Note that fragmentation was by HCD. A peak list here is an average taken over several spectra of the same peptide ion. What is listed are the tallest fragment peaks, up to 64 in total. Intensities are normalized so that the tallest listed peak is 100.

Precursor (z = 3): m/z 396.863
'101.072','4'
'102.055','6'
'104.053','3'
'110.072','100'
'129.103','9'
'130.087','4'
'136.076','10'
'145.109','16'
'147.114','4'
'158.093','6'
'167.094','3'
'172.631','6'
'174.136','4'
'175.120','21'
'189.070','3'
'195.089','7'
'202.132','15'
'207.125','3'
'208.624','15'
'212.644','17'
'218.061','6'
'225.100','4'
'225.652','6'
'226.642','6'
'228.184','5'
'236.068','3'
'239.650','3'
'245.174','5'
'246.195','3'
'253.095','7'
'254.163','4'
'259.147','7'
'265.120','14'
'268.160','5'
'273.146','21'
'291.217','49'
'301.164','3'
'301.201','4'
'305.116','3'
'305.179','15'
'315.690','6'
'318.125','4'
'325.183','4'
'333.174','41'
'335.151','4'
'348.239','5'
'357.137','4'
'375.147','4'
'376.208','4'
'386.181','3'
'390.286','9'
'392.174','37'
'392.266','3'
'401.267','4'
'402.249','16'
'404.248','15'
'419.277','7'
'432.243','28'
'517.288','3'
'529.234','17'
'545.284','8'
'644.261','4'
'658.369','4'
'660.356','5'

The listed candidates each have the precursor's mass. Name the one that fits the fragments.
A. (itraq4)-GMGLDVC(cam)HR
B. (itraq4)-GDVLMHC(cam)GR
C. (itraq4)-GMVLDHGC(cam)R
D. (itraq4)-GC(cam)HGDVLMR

The answer is C. b and y ions with a match: 3 for A, 6 for B, 10 for C and 2 for D.

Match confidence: 0.99
Assignments:
| m/z | ion |
|---|---|
| 110.072 | imm(H) |
| 333.174 | b2 |
| 392.174 | y3 |
| 432.243 | b3 |
| 175.120 | y1 |
| 529.234 | y4 |
| 145.109 | whole tag |
| 202.132 | b1 |
| 404.248 | a3 |
| 305.179 | a2 |
| 265.120 | y4++ |
| 253.095 | internal-DH |
| 195.089 | internal-HG |
| 218.061 | internal-GC(cam) |
| 158.093 | y1-NH3 |
| 660.356 | b5 |
| 375.147 | y3-NH3 |
| 335.151 | y2 |
| 225.100 | internal-DH-CO |
| 174.136 | a1 |
| 644.261 | y5 |
| 318.125 | y2-NH3 |
| 104.053 | imm(M) |
| 167.094 | internal-HG-CO |